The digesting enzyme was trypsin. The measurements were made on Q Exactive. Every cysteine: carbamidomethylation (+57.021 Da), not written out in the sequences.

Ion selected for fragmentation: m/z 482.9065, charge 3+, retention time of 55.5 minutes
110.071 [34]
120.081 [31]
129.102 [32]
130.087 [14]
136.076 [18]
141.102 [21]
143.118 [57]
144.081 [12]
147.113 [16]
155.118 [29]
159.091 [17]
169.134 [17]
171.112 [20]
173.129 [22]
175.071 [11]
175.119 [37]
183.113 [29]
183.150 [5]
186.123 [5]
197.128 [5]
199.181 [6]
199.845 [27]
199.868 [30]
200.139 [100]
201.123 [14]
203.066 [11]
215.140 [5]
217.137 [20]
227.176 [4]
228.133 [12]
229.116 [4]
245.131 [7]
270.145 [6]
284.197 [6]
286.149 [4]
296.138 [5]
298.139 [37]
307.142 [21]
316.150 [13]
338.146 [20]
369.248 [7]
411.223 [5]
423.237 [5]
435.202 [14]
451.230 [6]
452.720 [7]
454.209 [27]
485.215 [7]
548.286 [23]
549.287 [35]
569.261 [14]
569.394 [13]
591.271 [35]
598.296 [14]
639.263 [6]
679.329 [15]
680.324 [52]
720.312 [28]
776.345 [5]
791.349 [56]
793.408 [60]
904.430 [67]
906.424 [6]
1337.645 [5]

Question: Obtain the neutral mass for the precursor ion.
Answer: (m/z − 1.00728) × 3 = 1445.698 Da.

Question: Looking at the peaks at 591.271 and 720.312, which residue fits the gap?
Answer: Spacing 129.041 -> glutamate (E), residue mass 129.043.

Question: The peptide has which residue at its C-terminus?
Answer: K, lysine.

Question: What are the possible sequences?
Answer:
1. NIDSILAEHFCK | firm, 99%

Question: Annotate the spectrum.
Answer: 147.113 y1, 307.142 y2, 454.209 y3, 591.271 y4, 296.138 y4(2+), 720.312 y5, 791.349 y6, 904.430 y7, 452.720 y7(2+), 228.133 b2, 129.102 y1-H2O, 130.087 y1-NH3, 200.139 a2, 298.139 internal IDS-H2O, 316.150 internal IDS, 338.146 internal AEH, 451.230 internal LAEH, 485.215 internal AEHF, 110.071 immonium H, 120.081 immonium F

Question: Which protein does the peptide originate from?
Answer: Heat shock 70 kDa protein 4 isoform X1 (LOC408706, A0A7M7R918), residues 238 to 249; it is shared, with other genes numbering 1.

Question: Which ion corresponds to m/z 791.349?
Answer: It is y6 at m/z 791.349: the last 6 residues (AEHFCK), charge 1+.

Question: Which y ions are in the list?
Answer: y1, y2, y3, y4, y5, y6 and y7.

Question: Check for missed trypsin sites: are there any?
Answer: None.